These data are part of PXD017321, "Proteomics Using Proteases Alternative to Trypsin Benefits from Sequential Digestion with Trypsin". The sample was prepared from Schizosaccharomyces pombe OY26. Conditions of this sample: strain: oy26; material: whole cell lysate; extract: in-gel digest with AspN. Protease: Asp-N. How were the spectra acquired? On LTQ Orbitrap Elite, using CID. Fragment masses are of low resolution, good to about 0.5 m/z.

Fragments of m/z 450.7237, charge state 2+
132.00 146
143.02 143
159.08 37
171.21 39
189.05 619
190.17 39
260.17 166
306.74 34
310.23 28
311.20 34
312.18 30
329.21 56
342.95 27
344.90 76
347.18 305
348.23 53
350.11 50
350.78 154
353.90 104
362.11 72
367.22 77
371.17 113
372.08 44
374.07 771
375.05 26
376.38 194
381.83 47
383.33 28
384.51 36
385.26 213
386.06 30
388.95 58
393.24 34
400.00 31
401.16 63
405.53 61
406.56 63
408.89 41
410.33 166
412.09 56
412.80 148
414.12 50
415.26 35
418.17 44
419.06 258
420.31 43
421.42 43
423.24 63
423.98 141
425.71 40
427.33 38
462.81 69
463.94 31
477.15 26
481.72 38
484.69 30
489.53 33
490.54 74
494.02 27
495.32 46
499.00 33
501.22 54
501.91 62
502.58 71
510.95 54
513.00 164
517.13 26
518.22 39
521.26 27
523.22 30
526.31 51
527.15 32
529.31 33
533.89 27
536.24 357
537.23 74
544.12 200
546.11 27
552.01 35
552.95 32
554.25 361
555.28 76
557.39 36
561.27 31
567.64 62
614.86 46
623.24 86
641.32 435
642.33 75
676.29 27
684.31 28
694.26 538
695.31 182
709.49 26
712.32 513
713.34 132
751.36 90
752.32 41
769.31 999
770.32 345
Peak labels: 132.00: y1; 189.05: a2 or y2; 260.17: y3; 329.21: y4-H2O; 347.18: y4; 385.26: b8(2+); 529.31: y6-H2O; 536.24: b5-H2O; 537.23: b5-H2O 13C; 554.25: b5; 555.28: b5 13C; 623.24: b6-H2O; 641.32: b6; 642.33: b6 13C; 694.26: b7-H2O; 695.31: b7-H2O 13C; 712.32: b7; 713.34: b7 13C; 751.36: b8-H2O; 752.32: b8-H2O 13C; 769.31: b8; 770.32: b8 13C
Interpretation: DTHSISAGL
ID confidence: firm, 99%
Alternative assignments: none
PTMs: none
Molecular formula: C37H61N11O15
Calculated monoisotopic mass: 899.4349 Da
Intensity explained: 52%
Cleavages seen: 4 of 8
Order not fixed by the main ion series: D1-I5